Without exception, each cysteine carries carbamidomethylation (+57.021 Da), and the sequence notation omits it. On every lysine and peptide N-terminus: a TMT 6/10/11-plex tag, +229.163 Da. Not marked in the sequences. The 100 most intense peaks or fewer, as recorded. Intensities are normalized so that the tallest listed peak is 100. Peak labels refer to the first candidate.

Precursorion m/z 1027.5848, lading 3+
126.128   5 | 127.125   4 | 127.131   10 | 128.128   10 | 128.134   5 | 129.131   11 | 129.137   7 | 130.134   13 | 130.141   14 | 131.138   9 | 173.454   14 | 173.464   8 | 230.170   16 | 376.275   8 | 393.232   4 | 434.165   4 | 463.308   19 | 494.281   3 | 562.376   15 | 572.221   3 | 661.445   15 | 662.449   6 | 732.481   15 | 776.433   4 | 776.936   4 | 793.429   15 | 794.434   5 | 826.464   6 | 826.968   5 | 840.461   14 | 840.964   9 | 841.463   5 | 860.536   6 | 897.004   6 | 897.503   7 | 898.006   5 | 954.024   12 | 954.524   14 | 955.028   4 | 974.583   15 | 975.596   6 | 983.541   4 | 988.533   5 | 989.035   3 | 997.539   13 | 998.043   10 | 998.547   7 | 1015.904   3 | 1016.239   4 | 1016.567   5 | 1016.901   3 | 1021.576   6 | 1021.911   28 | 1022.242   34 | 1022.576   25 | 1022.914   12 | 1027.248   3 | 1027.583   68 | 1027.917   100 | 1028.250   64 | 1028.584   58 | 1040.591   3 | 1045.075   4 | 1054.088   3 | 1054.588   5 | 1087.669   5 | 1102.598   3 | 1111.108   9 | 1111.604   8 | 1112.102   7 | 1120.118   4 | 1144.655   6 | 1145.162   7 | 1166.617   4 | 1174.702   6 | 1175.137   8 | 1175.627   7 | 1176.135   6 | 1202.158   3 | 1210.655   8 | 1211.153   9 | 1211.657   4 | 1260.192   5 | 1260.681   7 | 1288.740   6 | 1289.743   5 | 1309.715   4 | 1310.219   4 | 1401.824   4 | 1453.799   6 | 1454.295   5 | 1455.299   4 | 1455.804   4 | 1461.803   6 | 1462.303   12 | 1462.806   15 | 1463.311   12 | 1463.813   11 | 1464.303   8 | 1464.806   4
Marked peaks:
* 376.275 = y1
* 463.308 = y2
* 562.376 = y3
* 661.445 = y4
* 732.481 = y5
* 860.536 = y6
* 974.583 = y7
* 1087.669 = y8
* 1174.702 = y9
* 1288.740 = y10
* 1401.824 = y11
* 1144.655 = y16 2+
* 1202.158 = y17 2+
* 393.232 = b1
* 494.281 = b2
* 793.429 = b5
* 776.433 = b9 2+
* 840.461 = b10 2+
* 897.004 = b11 2+
* 954.024 = b12 2+
* 997.539 = b13 2+
* 1054.088 = b14 2+
* 1111.108 = b15 2+
* 1175.137 = b16 2+
* 1210.655 = b17 2+
* 1260.192 = b18 2+
* 1309.715 = b19 2+
* 988.533 = b13-H2O 2+
* 1045.075 = b14-H2O 2+
* 1102.598 = b15-NH3 2+
* 1166.617 = b16-NH3 2+
* 1021.576 = prec-H2O 3+
* 1021.911 = prec-NH3 3+
* 1027.583 = prec 3+
* 230.170 = whole tag
* 126.128 = tag reporter
* 127.125 = tag reporter
* 127.131 = tag reporter
* 128.128 = tag reporter
* 128.134 = tag reporter
* 129.131 = tag reporter
* 129.137 = tag reporter
* 130.134 = tag reporter
* 130.141 = tag reporter
* 131.138 = tag reporter
* 662.449 = y4 iso1
* 776.936 = b9 2+ iso1
* 794.434 = b5 iso1
* 840.964 = b10 2+ iso1
* 841.463 = b10 2+ iso2
* 897.503 = b11 2+ iso1
* 898.006 = b11 2+ iso2
* 954.524 = b12 2+ iso1
* 955.028 = b12 2+ iso2
* 975.596 = y7 iso1
* 989.035 = b13-H2O 2+ iso1
* 998.043 = b13 2+ iso1
* 998.547 = b13 2+ iso2
* 1022.242 = prec-NH3 3+ iso1
* 1022.576 = prec-NH3 3+ iso2
* 1022.914 = prec-NH3 3+ iso3
* 1027.917 = prec 3+ iso1
* 1028.250 = prec 3+ iso2
* 1028.584 = prec 3+ iso3
* 1054.588 = b14 2+ iso1
* 1111.604 = b15 2+ iso1
* 1112.102 = b15 2+ iso2
* 1145.162 = y16 2+ iso1
* 1211.153 = b17 2+ iso1
* 1211.657 = b17 2+ iso2
* 1289.743 = y10 iso1
* 1310.219 = b19 2+ iso1
Proposed peptide: YTALDKWTNQLNSLNQAVVSK, very high, 99%
Mods: only the fixed ones | Molecular formula: C130[13C]12H229N32[15N]3O40 | Monoisotopic mass: 3079.7275 Da | Mass error: +1.7 ppm | Bonds covered: 16 of 20 | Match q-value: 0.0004 | Source protein: COP9 signalosome complex subunit 2 (COPS2, P61201) | Location: 421-441 | Organism: Homo sapiens | Neutral mass: 3079.733 Da | Order not fixed by the main ion series: A3-L4, K6-N9

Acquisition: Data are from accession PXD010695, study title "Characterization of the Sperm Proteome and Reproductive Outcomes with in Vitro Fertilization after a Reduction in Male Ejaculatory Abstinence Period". The origin of the sample is Homo sapiens. Recorded for this sample: material: sperm from semen; clinical group: normal. Proteins were subjected to digestion with trypsin. Fragment spectra were generated by HCD and measured on Orbitrap Fusion.